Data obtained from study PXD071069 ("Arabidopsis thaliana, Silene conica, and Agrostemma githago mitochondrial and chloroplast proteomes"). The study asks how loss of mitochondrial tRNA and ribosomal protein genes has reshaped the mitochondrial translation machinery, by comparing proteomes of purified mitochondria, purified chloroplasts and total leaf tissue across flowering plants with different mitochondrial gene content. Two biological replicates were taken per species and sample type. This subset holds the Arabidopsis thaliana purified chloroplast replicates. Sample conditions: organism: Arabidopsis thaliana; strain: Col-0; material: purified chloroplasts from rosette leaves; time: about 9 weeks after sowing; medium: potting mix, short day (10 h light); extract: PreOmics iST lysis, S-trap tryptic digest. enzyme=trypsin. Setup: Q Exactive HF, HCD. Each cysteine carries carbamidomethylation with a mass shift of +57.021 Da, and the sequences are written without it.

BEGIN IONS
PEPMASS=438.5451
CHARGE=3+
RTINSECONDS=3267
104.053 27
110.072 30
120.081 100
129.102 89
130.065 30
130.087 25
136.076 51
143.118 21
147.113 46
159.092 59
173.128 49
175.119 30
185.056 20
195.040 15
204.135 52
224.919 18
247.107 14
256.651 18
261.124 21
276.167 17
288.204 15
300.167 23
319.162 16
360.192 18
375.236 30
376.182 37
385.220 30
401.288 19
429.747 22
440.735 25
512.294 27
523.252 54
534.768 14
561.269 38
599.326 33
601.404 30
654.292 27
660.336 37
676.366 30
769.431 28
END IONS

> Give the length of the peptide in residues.
A total of 11 residues.

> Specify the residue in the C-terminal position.
It is arginine (R).

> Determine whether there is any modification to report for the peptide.
No, none.

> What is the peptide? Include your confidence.
DNWEGLSHVTR, 0.95

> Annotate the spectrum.
m/z 110.07: imm(H)
m/z 159.09: imm(W)
m/z 175.12: y1
m/z 256.65: y4²⁺
m/z 276.17: y2
m/z 300.17: y5²⁺
m/z 375.24: y3
m/z 385.22: y7²⁺
m/z 440.74: y8-H2O²⁺
m/z 512.29: y4
m/z 599.33: y5
m/z 769.43: y7
Probably mixed in: DGKPYVMFGDGK, charge 3, m/z 438.54; its peaks: y1 147.11, y2 204.14, y3 319.16, y4 376.18, y5 523.25, b5 561.27, y6 654.29, b6 660.34